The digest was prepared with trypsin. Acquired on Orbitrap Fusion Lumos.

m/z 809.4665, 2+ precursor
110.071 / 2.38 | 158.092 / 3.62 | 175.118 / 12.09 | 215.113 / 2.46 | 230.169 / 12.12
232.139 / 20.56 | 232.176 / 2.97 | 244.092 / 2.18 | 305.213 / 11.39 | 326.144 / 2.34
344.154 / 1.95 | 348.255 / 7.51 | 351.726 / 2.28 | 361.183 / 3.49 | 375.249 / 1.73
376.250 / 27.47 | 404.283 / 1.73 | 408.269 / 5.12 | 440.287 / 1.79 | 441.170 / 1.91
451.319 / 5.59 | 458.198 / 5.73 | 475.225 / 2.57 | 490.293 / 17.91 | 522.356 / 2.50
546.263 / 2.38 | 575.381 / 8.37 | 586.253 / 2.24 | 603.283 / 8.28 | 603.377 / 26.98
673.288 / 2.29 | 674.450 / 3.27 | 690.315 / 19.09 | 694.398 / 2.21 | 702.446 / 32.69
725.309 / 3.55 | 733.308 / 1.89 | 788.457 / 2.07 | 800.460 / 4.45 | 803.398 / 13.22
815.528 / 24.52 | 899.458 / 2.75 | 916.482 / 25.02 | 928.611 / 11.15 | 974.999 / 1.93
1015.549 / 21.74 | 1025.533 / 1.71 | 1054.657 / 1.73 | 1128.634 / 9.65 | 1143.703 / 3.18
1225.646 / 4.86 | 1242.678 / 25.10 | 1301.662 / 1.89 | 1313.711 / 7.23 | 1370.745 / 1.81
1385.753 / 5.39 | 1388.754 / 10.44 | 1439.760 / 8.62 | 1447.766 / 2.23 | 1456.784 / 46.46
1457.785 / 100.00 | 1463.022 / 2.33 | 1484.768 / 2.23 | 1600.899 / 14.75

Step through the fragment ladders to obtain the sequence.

With m/z 809.4665 and charge 2+, the precursor has a neutral mass of 1616.918 Da.

y series, read from the C-terminus, starting from water plus a proton (19.018):
y1 175.118: +156.100 = R
y2 232.139: +57.021 = G
y3 361.183: +129.044 = E
y4 475.225: +114.042 = N
y5 546.263: +71.038 = A
y6 603.283: +57.020 = G
y7 690.315: +87.032 = S
y8 803.398: +113.083 = L/I
y9 916.482: +113.084 = L/I
y10 1015.549: +99.067 = V
y11 1128.634: +113.085 = L/I
y12 1242.678: +114.044 = N
MH+ minus the last y ion: 375.25 = A with the terminal +304.21

b series from the N-terminal end, starting value H+ (1.007):
b1 376.250: +375.243 = A with the terminal +304.21
b2 490.293: +114.043 = N
b3 603.377: +113.084 = L/I
b4 702.446: +99.069 = V
b5 815.528: +113.082 = L/I
b6 928.611: +113.083 = L/I
b(n) 1143.703: +215.092 = perhaps N + T, or Q + S (order unknown)

Result: (tmtpro)-ANLVLLSGANEGR, 1616.917 Da (calculated). The steps do not tell L from I, so the letters chosen there are not shown by the ladders.

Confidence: confident
Peak annotations:
ion	m/z
y1-NH3	158.092
y1	175.118
y2-NH3	215.113
y2	232.139
int. NE	244.092
intact tag	305.213
y3-NH3	344.154
a1	348.255
y3	361.183
b1	376.250
int. NLVL	440.287
y4-NH3	458.198
y4	475.225
b2	490.293
y5	546.263
a3	575.381
y6-NH3	586.253
y6	603.283
b3	603.377
y7-NH3	673.288
a4	674.450
y7	690.315
b4	702.446
p-H2O(2+)	800.460
y8	803.398
b5	815.528
y9-NH3	899.458
y9	916.482
b6	928.611
y10	1015.549
b8-H2O	1054.657
y11	1128.634
b9	1143.703
y12-NH3	1225.646
y12	1242.678